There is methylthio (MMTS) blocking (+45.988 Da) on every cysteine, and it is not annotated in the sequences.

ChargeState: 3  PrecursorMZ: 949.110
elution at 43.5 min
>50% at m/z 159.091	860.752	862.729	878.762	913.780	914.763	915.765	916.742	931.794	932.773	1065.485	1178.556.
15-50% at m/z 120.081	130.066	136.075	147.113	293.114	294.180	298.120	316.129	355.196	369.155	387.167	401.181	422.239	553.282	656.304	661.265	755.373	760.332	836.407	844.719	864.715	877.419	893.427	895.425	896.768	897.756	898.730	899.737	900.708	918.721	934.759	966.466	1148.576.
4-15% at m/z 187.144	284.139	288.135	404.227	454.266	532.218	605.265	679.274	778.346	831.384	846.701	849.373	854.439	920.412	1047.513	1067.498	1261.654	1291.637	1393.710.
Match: EWAYEVAAEEFGATLLDGGPWMQFK
Confidence: high, 99%
Chemical formula: C133H185N29O39S
Matched intensity: 30%
Bonds covered: 15 of 24
Order not shown by the fragments: E1-W2, Y4-E5, E9-T14, D17-G18, P20-W21
Fragment matches: y1 147.113, y2 294.180, y3 422.239, y4 553.282, y6 836.407, y7 893.427, y9 1065.485, y10 1178.556, y11 1291.637, b2 316.129, b3 387.167, b5 679.274, b6 778.346, b7 849.373, b8 920.412, y3-H2O 404.227, b2-H2O 298.120, b3-H2O 369.155, b4-H2O 532.218, b5-H2O 661.265, b6-H2O 760.332, a2 288.135, immonium F 120.081, immonium Y 136.075, immonium W 159.091

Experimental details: The digest was prepared with trypsin. These are HCD spectra acquired on Orbitrap Exploris 480.